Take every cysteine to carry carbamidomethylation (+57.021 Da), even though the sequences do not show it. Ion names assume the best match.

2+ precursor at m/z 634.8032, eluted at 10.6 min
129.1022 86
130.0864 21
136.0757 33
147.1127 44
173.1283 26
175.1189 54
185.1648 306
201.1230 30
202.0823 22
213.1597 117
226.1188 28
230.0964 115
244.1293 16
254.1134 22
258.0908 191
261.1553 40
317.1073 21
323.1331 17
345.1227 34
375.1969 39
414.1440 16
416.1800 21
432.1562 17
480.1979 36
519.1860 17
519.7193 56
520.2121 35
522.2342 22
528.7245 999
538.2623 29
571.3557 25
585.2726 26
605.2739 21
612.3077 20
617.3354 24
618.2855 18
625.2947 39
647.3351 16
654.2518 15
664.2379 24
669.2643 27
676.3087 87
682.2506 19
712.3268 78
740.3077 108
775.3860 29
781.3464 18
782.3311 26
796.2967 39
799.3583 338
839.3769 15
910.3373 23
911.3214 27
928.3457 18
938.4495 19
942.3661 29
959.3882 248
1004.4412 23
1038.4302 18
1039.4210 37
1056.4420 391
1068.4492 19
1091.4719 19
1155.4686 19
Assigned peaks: y1+ = 147.1127, y2+ = 261.1553, y3+ = 375.1969, y4+ = 538.2623, y5+ = 625.2947, y6+ = 712.3268, y7+ = 799.3583, y8+ = 959.3882, y8++ = 480.1979, y9+ = 1056.4420, y9++ = 528.7245, y10++ = 585.2726, b2+ = 213.1597, y1-H2O+ = 129.1022, y1-NH3+ = 130.0864, y2-NH3+ = 244.1293, y7-H2O+ = 781.3464, y7-NH3+ = 782.3311, y8-NH3+ = 942.3661, y9-H2O+ = 1038.4302, y9-NH3+ = 1039.4210, y9-H2O++ = 519.7193, y9-NH3++ = 520.2121, a2+ = 185.1648, internal PC-CO = 230.0964, internal PC = 258.0908, internal PCS = 345.1227, internal PCSS = 432.1562, internal PCSSS = 519.1860, internal PCSSSY = 682.2506, Y immonium = 136.0757
Best candidate: VLPCSSSYNNK
Confidence: 0.99
Molecular formula: C53H85N15O19S
Explained intensity: 79%
Bonds covered: 10 of 10

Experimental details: The proteins had been digested by trypsin. Acquired with HCD fragmentation.